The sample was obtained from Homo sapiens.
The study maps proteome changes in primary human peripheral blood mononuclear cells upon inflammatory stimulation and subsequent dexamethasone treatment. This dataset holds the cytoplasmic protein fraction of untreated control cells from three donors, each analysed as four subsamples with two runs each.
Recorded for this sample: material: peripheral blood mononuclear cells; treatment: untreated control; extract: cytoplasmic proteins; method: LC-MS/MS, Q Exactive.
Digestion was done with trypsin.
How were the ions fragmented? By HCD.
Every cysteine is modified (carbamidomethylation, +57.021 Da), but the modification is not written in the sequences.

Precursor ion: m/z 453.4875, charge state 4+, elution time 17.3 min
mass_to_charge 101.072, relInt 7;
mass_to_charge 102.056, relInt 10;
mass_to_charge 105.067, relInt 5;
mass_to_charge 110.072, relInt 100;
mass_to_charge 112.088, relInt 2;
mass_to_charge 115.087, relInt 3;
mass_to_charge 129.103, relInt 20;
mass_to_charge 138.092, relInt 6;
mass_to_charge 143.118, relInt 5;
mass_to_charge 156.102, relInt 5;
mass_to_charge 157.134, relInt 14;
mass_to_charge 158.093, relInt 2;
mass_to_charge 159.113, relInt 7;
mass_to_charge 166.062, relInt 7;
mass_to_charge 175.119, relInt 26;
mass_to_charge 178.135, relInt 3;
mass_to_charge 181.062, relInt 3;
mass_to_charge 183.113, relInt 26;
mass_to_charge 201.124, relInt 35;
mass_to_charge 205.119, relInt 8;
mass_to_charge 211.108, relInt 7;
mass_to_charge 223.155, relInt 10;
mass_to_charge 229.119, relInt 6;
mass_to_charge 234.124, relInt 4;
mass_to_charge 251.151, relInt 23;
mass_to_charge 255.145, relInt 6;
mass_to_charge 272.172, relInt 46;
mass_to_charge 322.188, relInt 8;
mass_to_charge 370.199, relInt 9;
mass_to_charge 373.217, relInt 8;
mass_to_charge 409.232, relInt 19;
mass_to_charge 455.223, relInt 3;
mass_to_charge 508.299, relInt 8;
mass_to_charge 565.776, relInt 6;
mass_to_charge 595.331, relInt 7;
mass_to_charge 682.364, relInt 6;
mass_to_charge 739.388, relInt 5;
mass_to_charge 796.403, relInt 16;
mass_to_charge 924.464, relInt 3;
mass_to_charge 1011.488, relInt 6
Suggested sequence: EVAIHLHSQGGSSVHPR (confidence 0.99)
Theoretical neutral mass: 1809.9234 Da | Precursor error: -1.4 ppm | Cleavages seen: 11 of 16 | Taxon: Homo sapiens | Order taken from the database: E1-V2, A3-H7
Ion assignments:
175.119: y1+
272.172: y2+
409.232: y3+
205.119: y3++
508.299: y4+
595.331: y5+
682.364: y6+
739.388: y7+
370.199: y7++
796.403: y8+
924.464: y9+
1011.488: y10+
229.119: b2+
158.093: y1-NH3+
255.145: y2-NH3+
565.776: y11-H2O++
211.108: b2-H2O+
102.056: a1+
201.124: a2+
223.155: int. IH-CO
251.151: int. IH
322.188: int. AIH
101.072: Imm-Q
110.072: Imm-H
112.088: Imm-R-NH3